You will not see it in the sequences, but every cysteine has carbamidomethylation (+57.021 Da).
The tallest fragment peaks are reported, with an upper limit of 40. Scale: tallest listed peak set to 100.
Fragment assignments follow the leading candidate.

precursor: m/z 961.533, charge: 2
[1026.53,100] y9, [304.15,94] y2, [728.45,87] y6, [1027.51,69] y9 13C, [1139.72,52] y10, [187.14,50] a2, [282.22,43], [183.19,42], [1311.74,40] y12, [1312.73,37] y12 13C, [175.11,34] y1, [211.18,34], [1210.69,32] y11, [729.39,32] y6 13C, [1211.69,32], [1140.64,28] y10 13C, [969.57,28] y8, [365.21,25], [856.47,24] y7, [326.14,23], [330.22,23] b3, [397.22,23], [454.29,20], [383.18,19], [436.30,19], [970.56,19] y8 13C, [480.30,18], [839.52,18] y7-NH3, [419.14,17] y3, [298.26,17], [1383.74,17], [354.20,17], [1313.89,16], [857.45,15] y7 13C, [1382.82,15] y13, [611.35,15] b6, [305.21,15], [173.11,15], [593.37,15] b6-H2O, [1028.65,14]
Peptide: TIDPLATALGLQPIVDER [99%]
Modified residues: none; Calculated mass: 1921.0520 Da; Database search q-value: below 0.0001; From protein: Phosphoglycerate mutase family protein (MSMEG_4193, A0QZY4)

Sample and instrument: Taxonomy: Mycolicibacterium smegmatis. Recorded for this sample: material: whole cells; medium: Middlebrook 7H9; time: mid-exponential phase (OD600 0.8); genotype: nagA deletion mutant. The proteins underwent trypsin digestion. Recorded on Orbitrap Fusion. Fragment m/z values are accurate only to about 0.5.